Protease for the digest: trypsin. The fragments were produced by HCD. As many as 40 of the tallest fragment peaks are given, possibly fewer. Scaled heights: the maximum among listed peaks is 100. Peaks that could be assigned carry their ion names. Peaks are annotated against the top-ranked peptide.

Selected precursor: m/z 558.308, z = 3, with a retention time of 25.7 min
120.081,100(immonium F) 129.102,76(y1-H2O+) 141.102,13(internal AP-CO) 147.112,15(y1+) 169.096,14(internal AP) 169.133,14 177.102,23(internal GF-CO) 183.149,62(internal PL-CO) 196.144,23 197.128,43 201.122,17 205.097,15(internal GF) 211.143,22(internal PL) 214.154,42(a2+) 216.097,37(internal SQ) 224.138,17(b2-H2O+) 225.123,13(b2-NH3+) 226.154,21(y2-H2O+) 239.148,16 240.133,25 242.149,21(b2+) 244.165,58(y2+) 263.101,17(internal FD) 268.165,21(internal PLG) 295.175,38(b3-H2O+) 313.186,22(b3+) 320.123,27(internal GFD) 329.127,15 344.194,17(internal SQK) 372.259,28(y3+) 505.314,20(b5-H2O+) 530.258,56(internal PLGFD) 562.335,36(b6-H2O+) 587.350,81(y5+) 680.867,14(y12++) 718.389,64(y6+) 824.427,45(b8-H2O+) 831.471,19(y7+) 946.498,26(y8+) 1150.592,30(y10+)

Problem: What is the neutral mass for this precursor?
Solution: M = (m/z − 1.00728) × 3 = 1671.902 Da.

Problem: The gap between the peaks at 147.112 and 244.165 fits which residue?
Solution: They sit 97.053 apart, and that matches proline (P) (residue mass 97.053).

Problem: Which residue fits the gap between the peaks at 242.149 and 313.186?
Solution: Subtraction gives 71.037, which matches the residue mass of alanine (A) (71.037).

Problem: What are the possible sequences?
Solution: QLAPLGFDLMSQKPK - very strong, 99%

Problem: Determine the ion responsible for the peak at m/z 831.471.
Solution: Peak at m/z 831.471, assigned y7+: the last 7 residues (LMSQKPK), charge 1+.

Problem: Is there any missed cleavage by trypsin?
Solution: None were missed.